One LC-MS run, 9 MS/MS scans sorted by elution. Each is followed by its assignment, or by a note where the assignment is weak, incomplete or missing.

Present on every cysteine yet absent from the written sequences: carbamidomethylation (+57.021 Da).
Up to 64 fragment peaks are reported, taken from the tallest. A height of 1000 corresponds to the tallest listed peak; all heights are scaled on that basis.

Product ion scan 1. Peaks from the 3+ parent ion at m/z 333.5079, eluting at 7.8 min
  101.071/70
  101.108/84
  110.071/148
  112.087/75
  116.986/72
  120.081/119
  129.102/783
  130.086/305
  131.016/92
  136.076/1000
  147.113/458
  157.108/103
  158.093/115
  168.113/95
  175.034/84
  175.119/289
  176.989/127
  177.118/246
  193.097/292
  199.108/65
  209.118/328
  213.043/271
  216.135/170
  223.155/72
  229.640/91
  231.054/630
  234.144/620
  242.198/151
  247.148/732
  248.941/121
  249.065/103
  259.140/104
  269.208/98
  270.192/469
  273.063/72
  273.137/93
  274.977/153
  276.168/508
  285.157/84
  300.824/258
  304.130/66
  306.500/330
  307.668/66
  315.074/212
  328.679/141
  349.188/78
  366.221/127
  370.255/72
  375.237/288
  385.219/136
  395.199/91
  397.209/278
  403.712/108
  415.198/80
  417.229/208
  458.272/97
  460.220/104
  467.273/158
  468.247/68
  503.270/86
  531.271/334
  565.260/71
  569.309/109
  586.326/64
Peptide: RLM[+15.9949]NAYSK (confidence 99%)
Cleavages seen: 6 of 7
Peaks accounted for: 101.108 [imm K], 112.087 [imm R-NH3], 129.102 [y1-H2O], 130.086 [y1-NH3], 136.076 [imm Y], 147.113 [y1], 199.108 [y3^2], 209.118 [b3^2], 216.135 [y2-H2O], 234.144 [y2], 242.198 [a2], 270.192 [b2], 397.209 [y3], 417.229 [b3], 467.273 [b4-CH4SO], 468.247 [y4], 531.271 [b4], 565.260 [y5-NH3]

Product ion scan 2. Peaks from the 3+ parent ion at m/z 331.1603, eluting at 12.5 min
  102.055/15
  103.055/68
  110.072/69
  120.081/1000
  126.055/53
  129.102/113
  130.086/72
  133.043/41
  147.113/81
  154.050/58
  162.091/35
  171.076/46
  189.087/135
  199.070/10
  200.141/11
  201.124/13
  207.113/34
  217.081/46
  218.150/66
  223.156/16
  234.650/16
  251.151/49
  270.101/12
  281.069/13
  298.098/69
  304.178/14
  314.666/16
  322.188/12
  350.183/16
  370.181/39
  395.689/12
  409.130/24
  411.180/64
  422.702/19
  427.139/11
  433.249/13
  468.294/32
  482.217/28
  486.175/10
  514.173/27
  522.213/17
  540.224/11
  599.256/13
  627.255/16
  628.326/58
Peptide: FSECHLAK (confidence 99%)
Cleavages seen: 5 of 7
Peaks accounted for: 102.055 [imm E], 110.072 [imm H], 120.081 [imm F], 129.102 [y1-H2O], 130.086 [y1-NH3], 133.043 [imm C(cam)], 147.113 [y1], 189.087 [SE-CO internal], 199.070 [SE-H2O internal], 200.141 [y2-H2O], 201.124 [y2-NH3], 207.113 [a2], 217.081 [SE internal], 218.150 [y2], 223.156 [HL-CO internal], 234.650 [y4^2], 251.151 [HL internal], 270.101 [CH-CO internal], 298.098 [CH internal], 314.666 [y5^2], 322.188 [HLA internal], 370.181 [y6-H2O^2], 409.130 [ECH-H2O internal], 411.180 [CHL internal], 422.702 [y7^2], 427.139 [ECH internal], 468.294 [y4], 482.217 [CHLA internal], 514.173 [SECH internal], 540.224 [ECHL internal], 628.326 [y5]

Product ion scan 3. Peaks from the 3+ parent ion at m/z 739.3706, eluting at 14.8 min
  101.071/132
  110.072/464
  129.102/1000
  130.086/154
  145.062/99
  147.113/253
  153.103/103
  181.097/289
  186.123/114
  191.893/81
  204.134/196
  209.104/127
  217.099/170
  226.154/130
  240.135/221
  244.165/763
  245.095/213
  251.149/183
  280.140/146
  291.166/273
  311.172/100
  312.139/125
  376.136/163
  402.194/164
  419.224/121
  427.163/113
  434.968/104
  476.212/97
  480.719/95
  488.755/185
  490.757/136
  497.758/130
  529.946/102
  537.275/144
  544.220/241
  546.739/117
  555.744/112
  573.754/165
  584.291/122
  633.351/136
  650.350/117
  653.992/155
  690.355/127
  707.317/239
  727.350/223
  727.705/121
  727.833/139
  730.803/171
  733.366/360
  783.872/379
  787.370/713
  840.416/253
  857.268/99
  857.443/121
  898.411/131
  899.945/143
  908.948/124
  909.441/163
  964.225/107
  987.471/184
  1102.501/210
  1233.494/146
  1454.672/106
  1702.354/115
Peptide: EKAAHLLGGETDHSHTLQSGK (confidence 99%)
Cleavages seen: 10 of 20
Peaks accounted for: 101.071 [imm Q], 110.072 [imm H], 129.102 [y1-H2O], 130.086 [y1-NH3], 147.113 [y1], 186.123 [y2-H2O], 204.134 [y2], 240.135 [b2-H2O], 280.140 [AAH internal], 291.166 [y3], 311.172 [b3-H2O], 402.194 [y4-NH3], 419.224 [y4], 488.755 [y9-H2O^2], 497.758 [y9^2], 537.275 [b5], 633.351 [y6], 650.350 [b6], 733.366 [prec-H2O^3], 783.872 [y15^2], 840.416 [y16^2], 857.443 [y8], 899.945 [y17-H2O^2], 908.948 [y17^2]

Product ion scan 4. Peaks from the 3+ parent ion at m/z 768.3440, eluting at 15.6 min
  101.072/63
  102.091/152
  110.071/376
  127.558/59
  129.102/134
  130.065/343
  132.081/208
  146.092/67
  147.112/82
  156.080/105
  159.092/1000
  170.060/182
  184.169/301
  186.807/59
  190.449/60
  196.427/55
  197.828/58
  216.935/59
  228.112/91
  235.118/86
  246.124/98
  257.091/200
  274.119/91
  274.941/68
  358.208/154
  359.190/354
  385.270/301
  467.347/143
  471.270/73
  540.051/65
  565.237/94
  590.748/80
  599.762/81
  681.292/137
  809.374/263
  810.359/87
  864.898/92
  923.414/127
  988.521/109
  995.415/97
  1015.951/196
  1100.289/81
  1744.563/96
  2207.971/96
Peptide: WSSQSPHQHASFNPESHPDK (confidence 90%)
Cleavages seen: 6 of 19
Peaks accounted for: 101.072 [imm Q], 110.071 [imm H], 129.102 [y1-H2O], 147.112 [y1], 159.092 [imm W], 246.124 [a2], 274.119 [b2], 359.190 [y3], 565.237 [b10-NH3^2], 809.374 [y7], 810.359 [b7], 923.414 [y8]

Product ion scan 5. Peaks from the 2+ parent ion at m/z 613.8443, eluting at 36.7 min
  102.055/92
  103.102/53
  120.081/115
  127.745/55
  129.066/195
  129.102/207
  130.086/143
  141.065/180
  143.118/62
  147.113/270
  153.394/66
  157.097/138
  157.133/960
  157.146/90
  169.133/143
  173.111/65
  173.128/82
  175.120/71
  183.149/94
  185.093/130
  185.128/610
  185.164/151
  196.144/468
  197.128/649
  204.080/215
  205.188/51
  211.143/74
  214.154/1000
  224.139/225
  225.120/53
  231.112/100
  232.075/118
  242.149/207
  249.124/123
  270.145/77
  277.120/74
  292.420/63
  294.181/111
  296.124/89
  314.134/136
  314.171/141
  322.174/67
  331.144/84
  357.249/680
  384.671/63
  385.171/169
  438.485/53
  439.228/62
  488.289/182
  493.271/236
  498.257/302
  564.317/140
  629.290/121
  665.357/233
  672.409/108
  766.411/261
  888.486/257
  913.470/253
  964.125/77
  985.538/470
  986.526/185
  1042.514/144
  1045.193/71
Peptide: QLPSEALMPLK (confidence 99%)
Cleavages seen: 6 of 10
Peaks accounted for: 102.055 [imm E], 129.102 [y1-H2O], 130.086 [y1-NH3], 147.113 [y1], 214.154 [a2], 224.139 [b2-H2O], 225.120 [b2-NH3], 242.149 [b2], 296.124 [PSE-H2O internal], 314.134 [PSE internal], 322.174 [b3-NH3], 357.249 [y3], 385.171 [PSEA internal], 488.289 [y4], 493.271 [y9^2], 498.257 [PSEAL internal], 672.409 [y6], 888.486 [y8], 985.538 [y9]
Probably mixed in: ALEFTTGGGVFK/2 at m/z 613.82, with 185.128 [b2], 294.181 [y2], 314.171 [b3], 564.317 [y6], 665.357 [y7], 766.411 [y8], 913.470 [y9], 1042.514 [y10]

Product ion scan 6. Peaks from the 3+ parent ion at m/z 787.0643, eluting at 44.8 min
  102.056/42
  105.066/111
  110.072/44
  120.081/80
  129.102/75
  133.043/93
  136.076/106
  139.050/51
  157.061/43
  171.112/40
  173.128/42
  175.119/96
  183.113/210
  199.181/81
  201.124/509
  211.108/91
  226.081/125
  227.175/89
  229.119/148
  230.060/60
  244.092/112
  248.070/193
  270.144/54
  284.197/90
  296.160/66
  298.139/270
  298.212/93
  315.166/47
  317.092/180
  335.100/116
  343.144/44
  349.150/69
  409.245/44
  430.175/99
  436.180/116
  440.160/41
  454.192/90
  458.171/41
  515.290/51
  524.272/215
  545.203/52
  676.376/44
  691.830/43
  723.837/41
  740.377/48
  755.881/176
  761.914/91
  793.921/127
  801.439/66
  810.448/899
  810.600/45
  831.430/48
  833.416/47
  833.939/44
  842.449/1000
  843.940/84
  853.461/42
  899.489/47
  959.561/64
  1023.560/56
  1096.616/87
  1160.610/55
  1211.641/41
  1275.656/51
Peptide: EVSCSIPPTIDHGIITFAVM[+15.9949]R (confidence 90%)
Cleavages seen: 8 of 20
Peaks accounted for: 102.056 [a1], 110.072 [imm H], 120.081 [imm F], 133.043 [imm C(cam)], 175.119 [y1], 201.124 [a2], 211.108 [b2-H2O], 229.119 [b2], 284.197 [GII internal], 296.160 [PPT internal], 298.139 [b3-H2O], 317.092 [SCS-H2O internal], 335.100 [SCS internal], 409.245 [IPPT internal], 458.171 [b4-H2O], 524.272 [PPTID internal], 545.203 [b5-H2O], 676.376 [y6-CH4SO], 740.377 [y6], 793.921 [y14^2], 810.448 [y15-CH4SO^2], 833.939 [y15-NH3^2], 842.449 [y15^2], 853.461 [y7], 959.561 [y9-CH4SO], 1023.560 [y9], 1275.656 [y11]

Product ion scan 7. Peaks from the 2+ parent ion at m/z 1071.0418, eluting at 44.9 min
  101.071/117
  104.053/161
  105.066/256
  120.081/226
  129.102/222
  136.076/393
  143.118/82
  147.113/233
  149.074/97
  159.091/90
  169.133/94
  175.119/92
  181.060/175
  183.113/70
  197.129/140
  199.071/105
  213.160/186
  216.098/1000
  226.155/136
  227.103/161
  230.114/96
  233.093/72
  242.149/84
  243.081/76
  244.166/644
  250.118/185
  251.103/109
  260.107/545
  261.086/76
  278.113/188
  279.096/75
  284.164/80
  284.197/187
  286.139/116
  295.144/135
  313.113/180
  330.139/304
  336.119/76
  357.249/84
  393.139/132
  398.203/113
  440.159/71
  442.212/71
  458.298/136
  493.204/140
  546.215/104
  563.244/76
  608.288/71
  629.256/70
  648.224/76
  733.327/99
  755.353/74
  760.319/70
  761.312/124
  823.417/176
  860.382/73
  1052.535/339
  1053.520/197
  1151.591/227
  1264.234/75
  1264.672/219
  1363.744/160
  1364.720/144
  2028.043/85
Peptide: SQNYDGIVLVTQSYDTLPK (confidence 99%)
Cleavages seen: 12 of 18
Peaks accounted for: 101.071 [imm Q], 129.102 [y1-H2O], 136.076 [imm Y], 147.113 [y1], 199.071 [b2-NH3], 213.160 [IV internal], 216.098 [b2], 226.155 [y2-H2O], 230.114 [TQ internal], 233.093 [SY-H2O internal], 244.166 [y2], 250.118 [NY-CO internal], 251.103 [SY internal], 278.113 [NY internal], 279.096 [YD internal], 286.139 [DGI internal], 313.113 [b3-NH3], 330.139 [b3], 336.119 [YDG internal], 357.249 [y3], 393.139 [NYD internal], 458.298 [y4], 493.204 [b4], 648.224 [b6-NH3], 760.319 [b7-H2O], 761.312 [b7-NH3], 823.417 [y7], 860.382 [b8-NH3], 1052.535 [y9], 1151.591 [y10], 1264.672 [y11], 1363.744 [y12]

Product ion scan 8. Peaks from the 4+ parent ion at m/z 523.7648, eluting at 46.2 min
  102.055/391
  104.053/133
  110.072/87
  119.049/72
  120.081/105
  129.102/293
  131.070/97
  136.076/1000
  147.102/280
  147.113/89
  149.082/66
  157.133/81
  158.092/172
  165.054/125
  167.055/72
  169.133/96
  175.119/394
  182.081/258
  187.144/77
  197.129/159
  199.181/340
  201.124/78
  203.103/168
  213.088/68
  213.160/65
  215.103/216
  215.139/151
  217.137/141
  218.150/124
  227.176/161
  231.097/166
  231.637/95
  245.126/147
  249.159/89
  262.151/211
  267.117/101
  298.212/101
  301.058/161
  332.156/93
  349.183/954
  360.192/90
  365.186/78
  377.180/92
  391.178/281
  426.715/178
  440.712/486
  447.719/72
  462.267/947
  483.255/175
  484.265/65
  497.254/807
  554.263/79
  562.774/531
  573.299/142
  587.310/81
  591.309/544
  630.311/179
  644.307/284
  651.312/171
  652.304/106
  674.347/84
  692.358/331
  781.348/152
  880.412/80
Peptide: VDAKDDHVLMYLTELSSR (confidence 99%)
Cleavages seen: 12 of 17
Peaks accounted for: 102.055 [imm E], 104.053 [imm M], 110.072 [imm H], 136.076 [imm Y], 158.092 [y1-NH3], 175.119 [y1], 187.144 [LT-CO internal], 197.129 [LT-H2O internal], 201.124 [LS internal], 203.103 [TE-CO internal], 213.088 [TE-H2O internal], 213.160 [VL internal], 215.103 [b2], 215.139 [LT internal], 231.097 [TE internal], 231.637 [y4^2], 245.126 [y2-NH3], 262.151 [y2], 332.156 [y3-NH3], 349.183 [y3], 391.178 [b7^2], 440.712 [b8^2], 462.267 [y4], 497.254 [b9^2], 554.263 [b10-NH3^2], 562.774 [b10^2], 573.299 [y5-H2O], 591.309 [y5], 644.307 [b11^2], 674.347 [y6-H2O], 692.358 [y6], 781.348 [b7], 880.412 [b8]

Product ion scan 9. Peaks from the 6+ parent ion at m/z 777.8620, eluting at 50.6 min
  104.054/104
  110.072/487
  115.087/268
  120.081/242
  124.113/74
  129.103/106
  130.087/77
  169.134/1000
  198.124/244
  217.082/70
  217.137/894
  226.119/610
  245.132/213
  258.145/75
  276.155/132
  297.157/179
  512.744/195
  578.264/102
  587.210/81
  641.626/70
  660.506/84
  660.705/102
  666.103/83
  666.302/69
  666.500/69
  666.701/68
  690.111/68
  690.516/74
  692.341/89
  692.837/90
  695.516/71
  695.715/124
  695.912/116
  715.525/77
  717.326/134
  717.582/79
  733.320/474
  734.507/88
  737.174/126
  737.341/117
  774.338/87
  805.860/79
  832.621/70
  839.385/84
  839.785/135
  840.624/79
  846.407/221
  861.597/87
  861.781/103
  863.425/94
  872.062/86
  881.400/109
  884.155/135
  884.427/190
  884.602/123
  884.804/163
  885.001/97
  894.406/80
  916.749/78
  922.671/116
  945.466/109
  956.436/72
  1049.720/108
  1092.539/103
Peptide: IMPQASFDQLHMVSETVHDVLHACCKDEPGHFVLPCAEEK (confidence 60%)
Peaks accounted for: 104.054 [imm M], 110.072 [imm H], 120.081 [imm F], 129.103 [y1-H2O], 130.087 [y1-NH3], 217.137 [a2], 245.132 [b2], 258.145 [y2-H2O], 276.155 [y2], 297.157 [PQA internal], 587.210 [PCAEE internal], 692.341 [y12^2], 692.837 [y12^2 M+1], 733.320 [y6], 737.174 [y38^6], 737.341 [y38^6 M+1], 805.860 [y14-NH3^2], 846.407 [y7], 916.749 [y23^3], 945.466 [y8], 1092.539 [y9]

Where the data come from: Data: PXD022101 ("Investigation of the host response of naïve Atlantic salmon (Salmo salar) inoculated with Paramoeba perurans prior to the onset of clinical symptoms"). The biological source of the sample is Salmo salar. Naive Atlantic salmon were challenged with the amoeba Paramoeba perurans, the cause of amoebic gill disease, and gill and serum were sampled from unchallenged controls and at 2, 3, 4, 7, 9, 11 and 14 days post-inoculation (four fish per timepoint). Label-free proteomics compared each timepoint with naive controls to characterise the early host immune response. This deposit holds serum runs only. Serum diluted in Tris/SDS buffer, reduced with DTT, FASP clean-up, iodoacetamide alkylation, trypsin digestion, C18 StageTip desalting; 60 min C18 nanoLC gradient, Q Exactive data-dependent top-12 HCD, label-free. Sample conditions: material: blood serum. Peptides were produced with trypsin as the protease. Data were collected with HCD fragmentation on Q Exactive.